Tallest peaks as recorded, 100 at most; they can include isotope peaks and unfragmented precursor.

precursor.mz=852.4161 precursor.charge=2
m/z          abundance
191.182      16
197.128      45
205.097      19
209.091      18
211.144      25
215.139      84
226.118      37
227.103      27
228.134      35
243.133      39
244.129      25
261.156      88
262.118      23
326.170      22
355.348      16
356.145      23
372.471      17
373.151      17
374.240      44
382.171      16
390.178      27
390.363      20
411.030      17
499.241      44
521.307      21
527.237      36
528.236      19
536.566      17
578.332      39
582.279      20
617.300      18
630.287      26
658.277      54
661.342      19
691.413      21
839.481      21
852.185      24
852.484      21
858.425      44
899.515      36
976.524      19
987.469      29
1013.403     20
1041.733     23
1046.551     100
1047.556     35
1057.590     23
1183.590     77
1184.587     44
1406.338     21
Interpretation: FNQHMPEEIGFINK [confident]
Chemical formula: C77H114N20O22S; Theoretical neutral mass: 1702.8137 Da; Share of listed intensity explained: 39%; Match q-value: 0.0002; Protein's organism: Chlorobaculum tepidum; Residues whose order the peaks leave open: F1-N2, P6-E8, N13-K14
Explained peaks: 1046.551 y_9 | 261.156 y_2 | 658.277 b_5 | 499.241 a_4 | 374.240 y_3 | 578.332 y_5 | 527.237 b_4 | 1047.556 y_9 M+1 | 390.178 b_3 | 244.129 y_2-NH3 | 262.118 b_2 | 356.145 internal-PEE | 521.307 y_4 | 691.413 y_6 | 528.236 b_4 M+1 | 373.151 b_3-NH3

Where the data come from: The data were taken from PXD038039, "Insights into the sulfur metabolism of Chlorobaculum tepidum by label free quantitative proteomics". This sample is of Chlorobaculum tepidum TLS origin. Recorded for this sample: material: whole cell lysate; time: 40 hours post incubation. The enzyme used for digestion was trypsin. Acquired with HCD fragmentation.